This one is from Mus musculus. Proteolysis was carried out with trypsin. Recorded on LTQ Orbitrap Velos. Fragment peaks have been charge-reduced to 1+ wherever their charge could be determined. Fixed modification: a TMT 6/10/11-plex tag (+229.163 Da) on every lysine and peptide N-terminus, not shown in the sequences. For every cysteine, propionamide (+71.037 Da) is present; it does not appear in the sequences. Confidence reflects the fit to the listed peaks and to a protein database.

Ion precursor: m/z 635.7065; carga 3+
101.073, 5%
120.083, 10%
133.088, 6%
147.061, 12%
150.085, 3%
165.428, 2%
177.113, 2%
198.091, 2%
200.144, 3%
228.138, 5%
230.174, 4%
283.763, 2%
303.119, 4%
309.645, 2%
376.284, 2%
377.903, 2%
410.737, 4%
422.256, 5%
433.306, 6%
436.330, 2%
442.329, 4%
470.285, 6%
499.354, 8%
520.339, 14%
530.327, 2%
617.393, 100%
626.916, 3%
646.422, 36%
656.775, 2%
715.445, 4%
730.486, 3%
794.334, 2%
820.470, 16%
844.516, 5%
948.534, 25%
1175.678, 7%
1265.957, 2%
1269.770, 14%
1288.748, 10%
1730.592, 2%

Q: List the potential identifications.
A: VLGFCQLNLPSGK (prob. 99%)

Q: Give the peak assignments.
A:
376.284 → y1
433.306 → y2
520.339 → y3
617.393 → y4
730.486 → y5
844.516 → y6
442.329 → b2
499.354 → b3
646.422 → b4
820.470 → b5
948.534 → b6
1175.678 → b8
1288.748 → b9
200.144 → internal-LN-28
228.138 → internal-LN
303.119 → internal-CQ
101.073 → immonium Q
120.083 → immonium F
230.174 → tag ion

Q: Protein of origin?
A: Sodium/potassium-transporting ATPase subunit alpha-2 (Atp1a2, Q6PIE5), residues 549 to 561.

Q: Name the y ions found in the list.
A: y1, y2, y3, y4, y5 and y6.